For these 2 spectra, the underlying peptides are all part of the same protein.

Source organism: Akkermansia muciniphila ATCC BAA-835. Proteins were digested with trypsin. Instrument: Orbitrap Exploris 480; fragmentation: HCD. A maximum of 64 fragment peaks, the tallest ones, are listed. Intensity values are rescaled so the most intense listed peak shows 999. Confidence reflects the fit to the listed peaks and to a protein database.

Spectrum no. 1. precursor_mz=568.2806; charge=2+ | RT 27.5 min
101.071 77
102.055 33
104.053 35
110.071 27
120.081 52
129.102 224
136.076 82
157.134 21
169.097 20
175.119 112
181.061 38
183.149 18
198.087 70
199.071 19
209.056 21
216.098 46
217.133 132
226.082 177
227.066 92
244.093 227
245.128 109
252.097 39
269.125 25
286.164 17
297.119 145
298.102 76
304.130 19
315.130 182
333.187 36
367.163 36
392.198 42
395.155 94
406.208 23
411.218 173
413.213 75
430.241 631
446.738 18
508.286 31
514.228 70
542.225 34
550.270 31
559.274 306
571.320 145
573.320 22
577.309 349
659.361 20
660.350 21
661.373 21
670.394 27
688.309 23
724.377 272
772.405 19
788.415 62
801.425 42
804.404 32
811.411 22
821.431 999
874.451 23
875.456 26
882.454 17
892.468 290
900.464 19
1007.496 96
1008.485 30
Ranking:
1. QDAPFFPSAR	99%
Peak identities: a1 = 101.07; immonium F = 120.08; int. AP = 169.10; y1 = 175.12; a2 = 216.10; int. PF-CO = 217.13; b2-H2O = 226.08; b2-NH3 = 227.07; b2 = 244.09; int. PF = 245.13; b3-H2O = 297.12; b3-NH3 = 298.10; b3 = 315.13; y3 = 333.19; int. PFF = 392.20; b4-NH3 = 395.16; y7^2 = 411.22; y4-NH3 = 413.21; y4 = 430.24; y8^2 = 446.74; b5-NH3 = 542.23; precursor-H2O^2 = 559.27; y5 = 577.31; b6-H2O = 688.31; y6 = 724.38; y7-NH3 = 804.40; y7 = 821.43; y8-H2O = 874.45; y8-H2O+i = 875.46; y8 = 892.47; y9 = 1007.50

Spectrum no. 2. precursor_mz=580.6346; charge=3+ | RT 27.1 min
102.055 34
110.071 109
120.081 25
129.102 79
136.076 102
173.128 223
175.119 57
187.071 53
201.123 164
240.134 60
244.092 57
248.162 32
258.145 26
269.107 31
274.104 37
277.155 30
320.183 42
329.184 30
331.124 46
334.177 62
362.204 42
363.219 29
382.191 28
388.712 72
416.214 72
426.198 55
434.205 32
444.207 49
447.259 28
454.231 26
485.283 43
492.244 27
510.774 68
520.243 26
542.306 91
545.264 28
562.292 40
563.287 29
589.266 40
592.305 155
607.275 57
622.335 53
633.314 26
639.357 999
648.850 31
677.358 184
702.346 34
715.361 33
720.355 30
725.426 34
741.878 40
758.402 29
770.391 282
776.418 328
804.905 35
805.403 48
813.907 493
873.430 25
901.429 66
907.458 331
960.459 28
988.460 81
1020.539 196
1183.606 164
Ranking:
1. ISGEGLYIMHPGPVNR	99%
Peak identities: immonium E = 102.06; immonium H = 110.07; immonium Y = 136.08; a2 = 173.13; y1 = 175.12; int. GE = 187.07; b2 = 201.12; b3-H2O = 240.13; int. GEG = 244.09; b3 = 258.15; int. MH = 269.11; int. SGE = 274.10; int. LY = 277.16; y6^2 = 320.18; int. SGEG = 331.12; int. GLY = 334.18; int. IMH = 382.19; y7^2 = 388.71; a5 = 416.21; b5-H2O = 426.20; b5 = 444.21; int. GLYI = 447.26; y8^2 = 454.23; y4 = 485.28; y9^2 = 510.77; y5 = 542.31; y10^2 = 592.31; y6-NH3 = 622.34; y6 = 639.36; y11^2 = 648.85; y12^2 = 677.36; b7-H2O = 702.35; b7 = 720.36; y13^2 = 741.88; y14^2 = 770.39; y7 = 776.42; y15-H2O^2 = 804.91; y15-H2O^2+i = 805.40; y15^2 = 813.91; y8 = 907.46; y9 = 1020.54; y10 = 1183.61

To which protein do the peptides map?
Aspartate carbamoyltransferase catalytic subunit (pyrB, B2ULR3).

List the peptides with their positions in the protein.
QDAPFFPSAR (229-238), ISGEGLYIMHPGPVNR (254-269).

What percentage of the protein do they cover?
Coverage = 26/309 residues = 8%.